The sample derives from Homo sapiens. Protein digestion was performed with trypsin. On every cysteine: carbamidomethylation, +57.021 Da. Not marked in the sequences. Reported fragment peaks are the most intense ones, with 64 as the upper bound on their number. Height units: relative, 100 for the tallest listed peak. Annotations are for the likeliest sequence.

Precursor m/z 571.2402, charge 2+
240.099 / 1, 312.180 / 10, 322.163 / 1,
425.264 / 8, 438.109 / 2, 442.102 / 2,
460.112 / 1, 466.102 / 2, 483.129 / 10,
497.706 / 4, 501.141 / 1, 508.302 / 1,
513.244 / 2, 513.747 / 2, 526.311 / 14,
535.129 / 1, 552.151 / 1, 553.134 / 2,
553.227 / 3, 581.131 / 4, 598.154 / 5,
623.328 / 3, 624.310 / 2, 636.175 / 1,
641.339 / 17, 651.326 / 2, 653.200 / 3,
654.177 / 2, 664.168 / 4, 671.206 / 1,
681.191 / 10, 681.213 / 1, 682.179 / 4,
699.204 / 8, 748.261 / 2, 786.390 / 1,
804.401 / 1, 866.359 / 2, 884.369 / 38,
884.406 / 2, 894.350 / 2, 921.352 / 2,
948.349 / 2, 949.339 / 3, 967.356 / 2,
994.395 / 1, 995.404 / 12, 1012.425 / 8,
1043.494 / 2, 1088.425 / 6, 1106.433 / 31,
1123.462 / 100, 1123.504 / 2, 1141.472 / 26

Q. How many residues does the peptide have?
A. 8 residues.

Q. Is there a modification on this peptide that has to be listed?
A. Affirmative: phosphorylation on Y3.

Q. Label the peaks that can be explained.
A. y2 at 312.180 | y3 at 425.264 | y4 at 526.311 | y5 at 641.339 | y6 at 884.369 | y7 at 1012.425 | b3 at 501.141 | b7 at 967.356 | y4-H2O at 508.302 | y5-H2O at 623.328 | y5-NH3 at 624.310 | y6-H2O at 866.359 | y7-NH3 at 995.404 | y7-H2O^2 at 497.706 | b2-H2O at 240.099 | b3-H2O at 483.129 | b4-H2O at 598.154 | b5-H2O at 699.204 | b7-H2O at 949.339 | prec at 1141.472 | int. Y(+79.97)DT-H2O at 442.102 | int. Y(+79.97)DT at 460.112

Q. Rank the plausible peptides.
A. EQY(+79.97)DTIHR
Conf.: very high, 99%
Competing matches: none